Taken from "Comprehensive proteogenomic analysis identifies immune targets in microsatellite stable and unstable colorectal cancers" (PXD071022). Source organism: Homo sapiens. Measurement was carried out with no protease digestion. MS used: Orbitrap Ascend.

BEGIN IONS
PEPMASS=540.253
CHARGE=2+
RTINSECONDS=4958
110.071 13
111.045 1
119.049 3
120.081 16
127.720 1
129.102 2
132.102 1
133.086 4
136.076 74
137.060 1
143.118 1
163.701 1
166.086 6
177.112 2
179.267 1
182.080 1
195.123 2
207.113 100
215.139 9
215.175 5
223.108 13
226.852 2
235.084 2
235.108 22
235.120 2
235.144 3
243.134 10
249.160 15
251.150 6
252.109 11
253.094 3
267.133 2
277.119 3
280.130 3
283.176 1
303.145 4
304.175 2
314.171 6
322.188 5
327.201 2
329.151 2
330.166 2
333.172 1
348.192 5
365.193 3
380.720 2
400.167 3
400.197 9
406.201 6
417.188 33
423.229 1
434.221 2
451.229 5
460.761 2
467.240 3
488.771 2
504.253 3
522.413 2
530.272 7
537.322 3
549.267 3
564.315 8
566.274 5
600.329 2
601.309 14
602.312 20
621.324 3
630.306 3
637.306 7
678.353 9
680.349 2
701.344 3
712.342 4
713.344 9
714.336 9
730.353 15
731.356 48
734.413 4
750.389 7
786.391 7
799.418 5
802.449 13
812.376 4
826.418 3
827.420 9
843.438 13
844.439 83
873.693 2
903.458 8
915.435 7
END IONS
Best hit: SYQAVMPHF
Probability correct: 98%
Modifications: none
Formula: C50H70N12O13S
Monoisotopic mass: 1078.4906 Da
Intensity explained: 19%
Cleavages seen: 6 of 8
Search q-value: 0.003
Source protein: Uncharacterized protein C11orf96 (C11orf96, Q7Z7L8)
Residues: 14-22
Taxon: Homo sapiens
Peak labels: 110.07 = immonium H; 120.08 = immonium F; 136.08 = immonium Y; 166.09 = y1; 223.11 = a2; 303.15 = y2; 400.20 = y3; 549.27 = b5; 630.31 = y5; 701.34 = y6; 812.38 = y7-NH3
Likely interfering peptide: AYLEAIHNF, charge 2, m/z 539.27; its peaks: 235.11 = b2; 280.13 = y2; 348.19 = b3; 417.19 = y3; 530.27 = y4; 601.31 = y5; 730.35 = y6; 843.44 = y7